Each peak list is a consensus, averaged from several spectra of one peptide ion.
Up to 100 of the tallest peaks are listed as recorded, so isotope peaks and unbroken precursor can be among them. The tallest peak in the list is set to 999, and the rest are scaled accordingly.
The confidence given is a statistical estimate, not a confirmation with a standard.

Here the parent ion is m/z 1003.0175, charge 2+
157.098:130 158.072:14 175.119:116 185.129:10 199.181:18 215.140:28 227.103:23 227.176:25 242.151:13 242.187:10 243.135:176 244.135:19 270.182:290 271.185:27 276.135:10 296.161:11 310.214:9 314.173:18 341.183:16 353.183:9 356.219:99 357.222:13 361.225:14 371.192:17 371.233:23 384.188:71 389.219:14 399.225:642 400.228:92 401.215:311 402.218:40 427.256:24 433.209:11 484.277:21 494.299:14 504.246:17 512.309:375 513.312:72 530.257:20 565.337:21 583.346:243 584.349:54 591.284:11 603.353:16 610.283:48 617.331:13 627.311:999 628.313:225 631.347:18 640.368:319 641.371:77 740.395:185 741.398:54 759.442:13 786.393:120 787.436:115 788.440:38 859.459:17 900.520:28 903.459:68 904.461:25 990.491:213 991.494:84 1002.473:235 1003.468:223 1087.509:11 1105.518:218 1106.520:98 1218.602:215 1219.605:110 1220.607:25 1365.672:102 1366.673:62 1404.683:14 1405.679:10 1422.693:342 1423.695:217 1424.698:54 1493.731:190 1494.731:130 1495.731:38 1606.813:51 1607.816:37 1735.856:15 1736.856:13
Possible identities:
* [Carbamyl]-ILELAGFLDSYIPEPER [very strong]
Modifications: carbamylation on the N-terminus; Backbone bonds with an ion: 15 of 16; Order not shown by the fragments: P15-E16
Marked peaks: 627.311 [y5], 399.225 [b3], 512.309 [b4], 1422.693 [y12], 640.368 [b6], 401.215 [y3], 270.182 [b2], 583.346 [b5], 628.313 [y5 13C], 1105.518 [y9], 1423.695 [y12 13C], 1218.602 [y10], 990.491 [y8], 1493.731 [y13], 740.395 [y6], 243.135 [internal-LE], 157.098 [b1], 1494.731 [y13 13C], 175.119 [y1], 787.436 [b7], 1219.605 [y10 13C], 1365.672 [y11], 356.219 [internal-LEL], 1106.520 [y9 13C], 400.228 [b3 13C], 991.494 [y8 13C], 641.371 [b6 13C], 513.312 [b4 13C], 384.188 [y3-17], 903.459 [y7], 1366.673 [y11 13C], 584.349 [b5 13C], 741.398 [y6 13C], 1424.698 [y12 13C2], 1606.813 [y14], 610.283 [y5-17], 402.218 [y3 13C], 1495.731 [y13 13C2], 788.440 [b7 13C], 1607.816 [y14 13C], 900.520 [b8], 215.140 [internal-LE-28], 271.185 [b2 13C], 904.461 [y7 13C], 1220.607 [y10 13C2], 427.256 [internal-LELA], 227.103 [internal-PE], 371.233 [a3], 565.337 [b5-18], 530.257 [y4], 244.135 [internal-LE 13C], 314.173 [internal-ELA], 371.192 [internal-ELAG], 1735.856 [y15], 1404.683 [y12-18], 389.219 [internal-LAGF], 494.299 [b4-18], 759.442 [a7], 357.222 [internal-LEL 13C], 1736.856 [y15 13C], 242.151 [internal-LAG], 433.209 [internal-GFLD], 296.161 [internal-ELA-18], 1087.509 [y9-18], 1405.679 [y12-18 13C], 242.187 [a2], 276.135 [internal-AGF], 185.129 [internal-LA]

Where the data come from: Species of origin: Escherichia coli. The technique used to fragment the peptides was HCD.